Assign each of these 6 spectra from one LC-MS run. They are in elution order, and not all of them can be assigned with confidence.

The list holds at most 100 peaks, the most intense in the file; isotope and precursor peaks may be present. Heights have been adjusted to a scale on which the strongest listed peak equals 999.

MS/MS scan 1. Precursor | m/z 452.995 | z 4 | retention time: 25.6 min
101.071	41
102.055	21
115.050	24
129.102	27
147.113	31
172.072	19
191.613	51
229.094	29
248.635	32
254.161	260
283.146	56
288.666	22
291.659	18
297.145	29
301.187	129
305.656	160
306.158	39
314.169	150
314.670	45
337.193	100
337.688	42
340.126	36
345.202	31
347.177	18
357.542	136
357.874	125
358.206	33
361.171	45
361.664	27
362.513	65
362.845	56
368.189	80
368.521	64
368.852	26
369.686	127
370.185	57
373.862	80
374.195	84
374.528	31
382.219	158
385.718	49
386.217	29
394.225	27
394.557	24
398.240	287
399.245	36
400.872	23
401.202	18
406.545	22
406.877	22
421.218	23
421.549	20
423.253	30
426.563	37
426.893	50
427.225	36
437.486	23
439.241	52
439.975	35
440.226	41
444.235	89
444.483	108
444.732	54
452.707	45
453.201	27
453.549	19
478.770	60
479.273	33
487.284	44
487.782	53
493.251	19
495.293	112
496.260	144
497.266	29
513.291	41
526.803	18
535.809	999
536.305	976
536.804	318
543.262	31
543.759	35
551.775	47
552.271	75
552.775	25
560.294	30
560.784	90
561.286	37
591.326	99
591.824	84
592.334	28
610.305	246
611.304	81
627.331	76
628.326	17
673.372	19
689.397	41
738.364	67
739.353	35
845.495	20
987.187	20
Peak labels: y(10)++ (535.809); y(10)++ iso1 (536.305); y(10)++ iso2 (536.804); y(4) (398.240); b(2) (254.161); b(6) (610.305); b(6)++ (305.656); b(3) (382.219); b(5) (496.260); y(10)+++ (357.542); y(3) (301.187); b(7)++ (369.686); y(10)+++ iso1 (357.874); y(5) (495.293); y(11)-NH3++ (591.326); b(10)+++ iso1 (374.195); y(11)-NH3++ iso1 (591.824); b(6) iso1 (611.304); b(10)+++ (373.862); b(7) (738.364); y(9)-NH3++ (478.770); b(7)++ iso1 (370.185); y(9)++ iso1 (487.782); b(4) (439.241); b(3)++ (191.613); b(10)-NH3++ (551.775); b(7)-NH3++ (361.171); y(9)++ (487.284); imm Q (101.071); y(7) (689.397); b(6)++ iso1 (306.158); y(4) iso1 (399.245); y(10)+++ iso2 (358.206); int(PQRP) (479.273); b(5)++ (248.635); y(7)++ (345.202); y(1) (147.113); b(10)+++ iso2 (374.528); b(10)++ (560.294); y(8)++ (423.253); b(5) iso1 (497.266); b(6)-NH3++ (297.145); int(GGN) (229.094); y(1)-H2O (129.102); int(GG) (115.050); y(8) (845.495); int(GN) (172.072)
Ranked matches:
* RPQGGNQPQRPPPPPGK selected as M+1 | 70%
* RPQGGNQ(deam)PQRPPPPPGK | 20%
Taxon: Homo sapiens

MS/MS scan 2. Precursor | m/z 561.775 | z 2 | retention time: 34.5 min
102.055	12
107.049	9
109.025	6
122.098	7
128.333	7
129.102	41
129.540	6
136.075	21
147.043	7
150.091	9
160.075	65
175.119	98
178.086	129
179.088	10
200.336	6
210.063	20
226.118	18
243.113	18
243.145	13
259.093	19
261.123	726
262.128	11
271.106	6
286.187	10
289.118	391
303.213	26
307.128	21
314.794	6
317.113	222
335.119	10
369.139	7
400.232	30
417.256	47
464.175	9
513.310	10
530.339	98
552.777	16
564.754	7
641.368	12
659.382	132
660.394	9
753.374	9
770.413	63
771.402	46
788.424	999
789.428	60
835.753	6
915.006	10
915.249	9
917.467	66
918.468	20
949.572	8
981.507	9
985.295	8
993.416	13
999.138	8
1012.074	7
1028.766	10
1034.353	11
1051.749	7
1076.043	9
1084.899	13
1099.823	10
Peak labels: y(6) (788.424); b(2)-H2O (317.113); y(5) (659.382); a(1) (178.086); y(1) (175.119); y(4) (530.339); y(7) (917.467); y(6)-H2O (770.413); y(6) iso1 (789.428); y(3) (417.256); y(6)-NH3 (771.402); y(3)-NH3 (400.232); y(2) (303.213); a(2) (307.128); imm Y (136.075); y(7) iso1 (918.468); int(EE) (259.093); int(NK) (243.145); y(5)-H2O (641.368); imm E (102.055); y(2)-NH3 (286.187); b(2) (335.119); a(1) iso1 (179.088); y(4)-NH3 (513.310)
Ranked matches:
* (ac)-YEEEINKR | 99%
Modified residues: acetylation on the N-terminus | Calculated mass: 1121.5353 Da | Intensity explained: 58% | Residues the ladder does not order: none

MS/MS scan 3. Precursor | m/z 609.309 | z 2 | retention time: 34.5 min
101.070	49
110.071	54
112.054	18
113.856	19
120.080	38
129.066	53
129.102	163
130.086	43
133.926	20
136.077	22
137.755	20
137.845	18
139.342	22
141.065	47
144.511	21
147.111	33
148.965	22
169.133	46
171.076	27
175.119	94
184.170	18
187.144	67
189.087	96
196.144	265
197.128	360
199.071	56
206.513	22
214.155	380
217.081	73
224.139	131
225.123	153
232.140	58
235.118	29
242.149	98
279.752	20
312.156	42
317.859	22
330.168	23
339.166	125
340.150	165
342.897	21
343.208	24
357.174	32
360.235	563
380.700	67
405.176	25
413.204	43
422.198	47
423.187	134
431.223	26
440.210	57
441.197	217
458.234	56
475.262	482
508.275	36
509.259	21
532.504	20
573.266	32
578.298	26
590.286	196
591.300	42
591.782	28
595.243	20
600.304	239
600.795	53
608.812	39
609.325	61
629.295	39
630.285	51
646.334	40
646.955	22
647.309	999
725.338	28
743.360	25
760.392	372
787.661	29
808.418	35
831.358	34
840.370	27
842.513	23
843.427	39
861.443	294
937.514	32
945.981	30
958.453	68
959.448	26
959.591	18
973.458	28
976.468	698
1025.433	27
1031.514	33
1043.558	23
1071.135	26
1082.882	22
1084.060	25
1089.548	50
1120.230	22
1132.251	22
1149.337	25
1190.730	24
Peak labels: y(6) (647.309); y(9) (976.468); y(3) (360.235); y(4) (475.262); a(2) (214.155); y(7) (760.392); y(8) (861.443); precursor-H2O++ (600.304); b(4)-NH3 (441.197); y(5) (590.286); b(3)-NH3 (340.150); b(2)-NH3 (225.123); b(2)-H2O (224.139); b(3)-H2O (339.166); b(2) (242.149); int(DT-CO) (189.087); y(1) (175.119); int(DT) (217.081); y(9)-H2O (958.453); y(7)++ (380.700); y(2) (232.140); b(4)-H2O (440.210); y(4)-NH3 (458.234); int(DT-H2O) (199.071); precursor-NH3++ (600.795); y(6)-NH3 (630.285); y(10) (1089.548); a(1) (101.070); y(6)-H2O (629.295); y(8)-H2O (843.427); b(3) (357.174); y(5)-NH3 (573.266); b(7)-H2O (725.338); b(8)-H2O (840.370); y(8)++ (431.223); y(9)-H2O iso1 (959.448); b(7) (743.360); y(3)-NH3 (343.208)
Ranked matches:
* QLDTLGN(deam)DKGR | 99%
Modified residues: deamidation on N7 | Calculated mass: 1216.6048 Da | Intensity explained: 70% | Taxon: Homo sapiens | Residues the ladder does not order: none

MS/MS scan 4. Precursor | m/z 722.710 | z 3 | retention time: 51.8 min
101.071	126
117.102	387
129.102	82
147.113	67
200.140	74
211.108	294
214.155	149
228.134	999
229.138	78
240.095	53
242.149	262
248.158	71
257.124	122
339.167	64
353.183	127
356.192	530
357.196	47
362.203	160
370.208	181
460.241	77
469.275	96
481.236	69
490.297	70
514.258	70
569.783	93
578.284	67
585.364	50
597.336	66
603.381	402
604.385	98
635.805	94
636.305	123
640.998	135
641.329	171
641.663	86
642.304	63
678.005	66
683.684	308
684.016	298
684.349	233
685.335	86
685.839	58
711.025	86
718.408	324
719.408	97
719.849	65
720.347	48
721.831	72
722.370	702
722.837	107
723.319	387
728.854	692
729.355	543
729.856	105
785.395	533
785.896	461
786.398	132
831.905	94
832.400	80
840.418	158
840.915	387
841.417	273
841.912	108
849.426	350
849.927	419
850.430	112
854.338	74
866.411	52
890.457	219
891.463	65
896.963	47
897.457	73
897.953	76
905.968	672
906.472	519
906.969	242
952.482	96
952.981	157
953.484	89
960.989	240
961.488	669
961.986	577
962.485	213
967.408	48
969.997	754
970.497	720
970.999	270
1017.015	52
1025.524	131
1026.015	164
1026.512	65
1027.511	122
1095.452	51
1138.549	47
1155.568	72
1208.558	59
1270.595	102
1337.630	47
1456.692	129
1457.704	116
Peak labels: b(2) (228.134); y(17)++ (969.997); y(17)++ iso1 (970.497); y(13)++ (728.854); y(16)++ (905.968); y(17)-NH3++ (961.488); y(17)-NH3++ iso1 (961.986); y(13)++ iso1 (729.355); y(14)++ (785.395); b(3) (356.192); y(16)++ iso1 (906.472); y(14)++ iso1 (785.896); y(15)++ iso1 (849.927); y(5) (603.381); y(15)-NH3++ (840.915); y(15)++ (849.426); y(6) (718.408); b(2)-NH3 (211.108); y(15)-NH3++ iso1 (841.417); y(17)++ iso2 (970.999); int(QL) (242.149); y(16)++ iso2 (906.969); y(17)-H2O++ (960.989); y(8) (890.457); y(17)-NH3++ iso2 (962.485); int(QQL) (370.208); y(3) (362.203); y(15)-H2O++ (840.418); int(QL-CO) (214.155); y(14)++ iso2 (786.398); y(18)-NH3++ (1025.524); y(13) (1456.692); imm Q (101.071); y(11)++ iso1 (636.305); y(9) (1027.511); int(QQ) (257.124); y(13) iso1 (1457.704); y(15)++ iso2 (850.430); y(15)-NH3++ iso2 (841.912); y(13)++ iso2 (729.856); y(11) (1270.595); y(5) iso1 (604.385); y(6) iso1 (719.408); b(4) (469.275); y(11)++ (635.805); y(10)-NH3++ (569.783); y(12)++ (685.335); y(1)-H2O (129.102); b(2) iso1 (229.138); y(16)-NH3++ iso1 (897.953); a(2) (200.140); y(16)-NH3++ (897.457); y(10) (1155.568); y(2) (248.158); y(4) (490.297); y(9)++ (514.258); y(1) (147.113); y(10)++ (578.284); b(5) (597.336); y(13)-H2O++ (719.849); y(8) iso1 (891.463); b(3)-NH3 (339.167); y(12)++ iso1 (685.839); y(5)-H2O (585.364); y(13)-H2O++ iso1 (720.347); b(3) iso1 (357.196); y(10)-NH3 (1138.549); y(16)-H2O++ (896.963)
Ranked matches:
* VQQLQISVDQHGDN(deam)LKNTK | 99%
Modified residues: deamidation on N14 | Calculated mass: 2165.1077 Da | Intensity explained: 77% | Taxon: Homo sapiens | Residues the ladder does not order: V1-Q2, G12-D13

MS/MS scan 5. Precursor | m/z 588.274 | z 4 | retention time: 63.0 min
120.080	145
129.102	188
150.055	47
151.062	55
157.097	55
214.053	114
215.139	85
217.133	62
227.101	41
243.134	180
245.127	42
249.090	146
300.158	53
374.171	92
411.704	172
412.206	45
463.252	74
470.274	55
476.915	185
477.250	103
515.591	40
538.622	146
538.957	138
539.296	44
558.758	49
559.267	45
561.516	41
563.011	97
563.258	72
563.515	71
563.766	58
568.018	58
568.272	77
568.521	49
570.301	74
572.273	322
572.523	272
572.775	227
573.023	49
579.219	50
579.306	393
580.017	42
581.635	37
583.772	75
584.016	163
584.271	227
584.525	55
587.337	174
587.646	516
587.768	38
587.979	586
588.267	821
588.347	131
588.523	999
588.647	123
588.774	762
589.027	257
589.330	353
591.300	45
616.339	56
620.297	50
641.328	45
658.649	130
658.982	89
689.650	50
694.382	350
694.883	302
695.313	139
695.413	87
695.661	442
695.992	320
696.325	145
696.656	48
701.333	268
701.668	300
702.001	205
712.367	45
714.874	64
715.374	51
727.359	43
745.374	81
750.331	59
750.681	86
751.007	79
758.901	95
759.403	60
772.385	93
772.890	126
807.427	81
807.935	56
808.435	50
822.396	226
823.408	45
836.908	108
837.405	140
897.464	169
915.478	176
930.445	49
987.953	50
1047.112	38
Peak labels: precursor-CH4SO++++ (572.273); y(17)+++ iso1 (701.668); precursor-CH4SO++++ iso1 (572.523); y(17)+++ (701.333); precursor-CH4SO++++ iso2 (572.775); precursor-NH3++++ iso1 (584.271); y(17)+++ iso2 (702.001); y(1)-H2O (129.102); y(11)+++ (476.915); precursor-NH3++++ (584.016); b(2) (249.090); imm F (120.080); y(13)++ iso1 (837.405); y(16)+++ (658.649); y(12)++ iso1 (772.890); y(13)++ (836.908); y(11)+++ iso1 (477.250); y(18)++++ (563.011); y(12)++ (772.385); y(16)+++ iso1 (658.982); precursor-H2O++++ (583.772); y(18)++++ iso1 (563.258); y(11)++ (714.874); precursor-NH3++++ iso2 (584.525); y(11)++ iso1 (715.374); y(15)+++ (620.297); precursor-CH4SO++++ iso3 (573.023); y(10)++ (641.328); y(14)+++ (591.300)
Ranked matches:
* TM(ox)QDSVEDFKTKYEEEINK | 99%
Modified residues: oxidation on M2 | Calculated mass: 2349.0682 Da | Intensity explained: 27% | Taxon: Homo sapiens | Residues the ladder does not order: K10-K19

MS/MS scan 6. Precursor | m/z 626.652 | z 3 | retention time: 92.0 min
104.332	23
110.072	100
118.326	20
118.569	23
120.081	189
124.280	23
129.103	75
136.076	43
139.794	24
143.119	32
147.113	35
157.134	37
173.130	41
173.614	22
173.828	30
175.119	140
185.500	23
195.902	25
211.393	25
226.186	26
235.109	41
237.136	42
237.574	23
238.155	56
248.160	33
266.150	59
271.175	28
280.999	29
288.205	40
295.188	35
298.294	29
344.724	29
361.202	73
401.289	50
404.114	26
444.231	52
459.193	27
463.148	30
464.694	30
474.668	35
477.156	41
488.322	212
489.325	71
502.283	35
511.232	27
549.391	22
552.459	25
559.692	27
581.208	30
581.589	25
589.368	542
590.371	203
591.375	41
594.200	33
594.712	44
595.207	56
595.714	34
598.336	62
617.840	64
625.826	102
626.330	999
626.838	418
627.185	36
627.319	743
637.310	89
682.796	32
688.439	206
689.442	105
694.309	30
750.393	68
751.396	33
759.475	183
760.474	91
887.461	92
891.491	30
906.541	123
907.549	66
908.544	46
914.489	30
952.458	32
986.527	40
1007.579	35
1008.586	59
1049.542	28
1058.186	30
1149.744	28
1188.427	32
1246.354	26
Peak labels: y(5) (589.368); y(4) (488.322); y(6) (688.439); y(5) iso1 (590.371); imm F (120.081); y(7) (759.475); y(1) (175.119); y(8) (906.541); y(6) iso1 (689.442); y(7) iso1 (760.474); y(4) iso1 (489.325); y(8) iso1 (907.549); y(3) (401.289); y(5) iso2 (591.375); y(2) (288.205); y(5)++ (295.188); y(6)++ (344.724); y(2)-NH3 (271.175)
Ranked matches:
* (ac)-QEPSQGTTTFAVTSILR | 90%
Modified residues: acetylation on the N-terminus | Calculated mass: 1876.9531 Da | Intensity explained: 33% | Taxon: Homo sapiens | Residues the ladder does not order: Q1-T9

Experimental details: The sample is from Homo sapiens. Digest: trypsin. These are HCD spectra.